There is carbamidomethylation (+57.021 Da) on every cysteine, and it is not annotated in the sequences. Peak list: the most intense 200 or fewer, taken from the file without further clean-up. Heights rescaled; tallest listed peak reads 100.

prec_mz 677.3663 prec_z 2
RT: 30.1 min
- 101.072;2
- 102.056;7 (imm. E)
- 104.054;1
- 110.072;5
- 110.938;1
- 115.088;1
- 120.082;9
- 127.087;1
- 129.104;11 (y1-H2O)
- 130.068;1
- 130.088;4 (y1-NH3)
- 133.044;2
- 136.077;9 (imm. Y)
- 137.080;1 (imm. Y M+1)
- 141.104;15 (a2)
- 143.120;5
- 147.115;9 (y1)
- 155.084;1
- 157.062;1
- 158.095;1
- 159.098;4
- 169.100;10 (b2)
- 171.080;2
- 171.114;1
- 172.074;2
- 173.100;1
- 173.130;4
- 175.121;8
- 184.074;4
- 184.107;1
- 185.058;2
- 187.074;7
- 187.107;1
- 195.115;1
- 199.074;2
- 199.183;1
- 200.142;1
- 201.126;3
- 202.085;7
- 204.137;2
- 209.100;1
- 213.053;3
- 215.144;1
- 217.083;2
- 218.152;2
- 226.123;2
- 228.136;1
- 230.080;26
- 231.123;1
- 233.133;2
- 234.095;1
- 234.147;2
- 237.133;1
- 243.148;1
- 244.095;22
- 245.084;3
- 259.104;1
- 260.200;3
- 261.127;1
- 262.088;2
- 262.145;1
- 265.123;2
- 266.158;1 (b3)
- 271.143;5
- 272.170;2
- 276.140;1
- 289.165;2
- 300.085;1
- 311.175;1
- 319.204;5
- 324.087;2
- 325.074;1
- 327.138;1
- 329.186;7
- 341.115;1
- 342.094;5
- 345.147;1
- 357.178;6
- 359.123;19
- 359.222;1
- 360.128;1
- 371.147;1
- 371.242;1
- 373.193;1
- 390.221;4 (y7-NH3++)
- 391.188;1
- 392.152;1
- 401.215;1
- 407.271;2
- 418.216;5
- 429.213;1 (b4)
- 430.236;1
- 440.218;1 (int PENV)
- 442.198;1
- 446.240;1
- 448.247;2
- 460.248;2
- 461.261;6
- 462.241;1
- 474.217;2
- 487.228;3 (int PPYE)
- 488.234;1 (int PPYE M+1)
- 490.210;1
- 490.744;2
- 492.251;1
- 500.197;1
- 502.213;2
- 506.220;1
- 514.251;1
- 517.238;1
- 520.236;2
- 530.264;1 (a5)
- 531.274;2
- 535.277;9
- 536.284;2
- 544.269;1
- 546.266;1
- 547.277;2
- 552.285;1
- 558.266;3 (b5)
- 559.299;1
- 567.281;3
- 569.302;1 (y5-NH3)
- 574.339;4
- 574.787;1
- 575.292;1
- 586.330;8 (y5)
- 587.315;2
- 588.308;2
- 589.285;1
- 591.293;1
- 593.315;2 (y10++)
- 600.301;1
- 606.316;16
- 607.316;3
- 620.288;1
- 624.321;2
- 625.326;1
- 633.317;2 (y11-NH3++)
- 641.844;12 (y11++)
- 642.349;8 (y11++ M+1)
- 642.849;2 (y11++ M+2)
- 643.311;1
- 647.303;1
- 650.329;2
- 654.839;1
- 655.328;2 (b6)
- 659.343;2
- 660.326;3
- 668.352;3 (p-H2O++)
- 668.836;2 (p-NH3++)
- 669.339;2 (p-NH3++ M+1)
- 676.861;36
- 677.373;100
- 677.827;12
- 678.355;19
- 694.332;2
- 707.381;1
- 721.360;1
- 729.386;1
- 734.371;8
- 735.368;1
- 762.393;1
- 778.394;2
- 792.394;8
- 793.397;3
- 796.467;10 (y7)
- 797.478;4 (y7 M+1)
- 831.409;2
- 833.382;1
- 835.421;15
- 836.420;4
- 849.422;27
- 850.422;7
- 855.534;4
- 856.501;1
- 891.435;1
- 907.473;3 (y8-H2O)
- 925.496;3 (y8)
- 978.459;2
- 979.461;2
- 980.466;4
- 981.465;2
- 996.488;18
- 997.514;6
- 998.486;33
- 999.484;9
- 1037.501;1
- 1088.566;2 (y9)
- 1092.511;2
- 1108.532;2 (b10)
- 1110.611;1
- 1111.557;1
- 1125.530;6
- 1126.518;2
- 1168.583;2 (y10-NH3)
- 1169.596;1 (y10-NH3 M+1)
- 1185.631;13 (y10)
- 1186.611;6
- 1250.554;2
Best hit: APPYEPLPENVK - very strong
Modified residues: none | Chemical formula: C63H96N14O19 | Calculated mass: 1352.6976 Da | Error: +15.1 ppm | Share of listed intensity explained: 19% | Cleavages seen: 9 of 11 | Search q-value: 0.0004 | Source protein: DNA topoisomerase 1 (TOP1, P11387) | Location: 228-239 | Specificity: one end was not made by the enzyme | Order not shown by the fragments: P8-N10

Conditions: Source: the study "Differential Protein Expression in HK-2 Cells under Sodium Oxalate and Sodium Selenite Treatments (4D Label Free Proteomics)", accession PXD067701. The sample under study is from Homo sapiens. The sample: strain: HK-2; material: cells. Peptides were generated by digestion with trypsin. Instrument used: Q Exactive. Fragmentation used: HCD.